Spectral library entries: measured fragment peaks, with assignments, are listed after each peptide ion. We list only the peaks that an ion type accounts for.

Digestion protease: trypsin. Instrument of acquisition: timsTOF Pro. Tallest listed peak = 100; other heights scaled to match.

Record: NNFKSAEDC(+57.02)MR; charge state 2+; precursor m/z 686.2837
(229.090,7) b2
(363.196,3) FKS internal
(376.158,20) b3
(466.182,24) y3
(487.226,10) b4-NH3
(498.706,6) y8(2+)
(504.247,4) b4
(572.239,18) y9(2+)
(581.210,12) y4
(591.279,14) b5
(629.263,11) y10(2+)
(645.295,4) b6-NH3
(677.279,8) p-H2O(2+)
(677.772,41) p-NH3(2+)
(710.251,31) y5
(781.286,39) y6
(791.356,4) b7
(850.309,9) y7-H2O
(868.317,100) y7
(889.349,3) b8-NH3
(906.388,9) b8
(978.417,3) y8-H2O
(996.412,49) y8
(1143.481,13) y9
Probability: 99%